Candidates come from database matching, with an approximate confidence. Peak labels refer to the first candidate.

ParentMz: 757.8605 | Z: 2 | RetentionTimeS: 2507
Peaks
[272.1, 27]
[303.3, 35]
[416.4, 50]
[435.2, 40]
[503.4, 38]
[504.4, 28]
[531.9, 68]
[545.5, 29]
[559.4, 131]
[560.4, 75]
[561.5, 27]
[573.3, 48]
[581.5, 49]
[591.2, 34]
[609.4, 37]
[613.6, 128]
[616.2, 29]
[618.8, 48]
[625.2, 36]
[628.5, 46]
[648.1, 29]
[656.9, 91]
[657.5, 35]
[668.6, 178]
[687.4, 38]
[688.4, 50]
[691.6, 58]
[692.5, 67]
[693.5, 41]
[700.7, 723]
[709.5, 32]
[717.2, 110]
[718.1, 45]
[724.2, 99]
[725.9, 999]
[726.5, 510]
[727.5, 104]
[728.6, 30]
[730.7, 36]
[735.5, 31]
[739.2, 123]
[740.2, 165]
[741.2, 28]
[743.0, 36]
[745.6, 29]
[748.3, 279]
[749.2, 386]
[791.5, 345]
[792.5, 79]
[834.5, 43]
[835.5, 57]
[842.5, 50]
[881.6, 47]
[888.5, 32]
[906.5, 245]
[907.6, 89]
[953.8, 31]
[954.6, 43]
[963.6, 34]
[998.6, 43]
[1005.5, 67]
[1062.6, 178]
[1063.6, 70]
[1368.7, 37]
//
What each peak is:
- 303.3: y2+
- 416.4: y3+
- 545.5: y4+
- 692.5: y5+
- 791.5: y6+
- 906.5: y7+
- 1005.5: y8+
- 503.4: y8++
- 1062.6: y9+
- 531.9: y9++
- 613.6: y10++
- 656.9: y11++
- 700.7: y12++
- 609.4: b6+
- 724.2: b7+
- 1368.7: b12+
- 888.5: y7-H2O+
- 272.1: b3-H2O+
- 435.2: b4-H2O+
- 591.2: b6-H2O+
- 749.2: p-H2O++
- 792.5: y6+ 13C
- 907.6: y7+ 13C
- 1063.6: y9+ 13C
Proposed peptide: DSSYGVDVM[Oxidation]ELRK
Certainty: 0.99
Monoisotopic mass: 1513.7083 Da
Precursor error: -1.2 ppm
Matched intensity: 44%
Backbone bonds with an ion: 12 of 12
Precursor neutral mass: 1513.706 Da
Order not shown by the fragments: none

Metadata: The sample was taken from Magallana gigas. Recorded for this sample: material: gill mitochondria. Digestion protease: trypsin. Fragmented by CID. Fragments were measured at unit resolution, so match them within 0.5 m/z.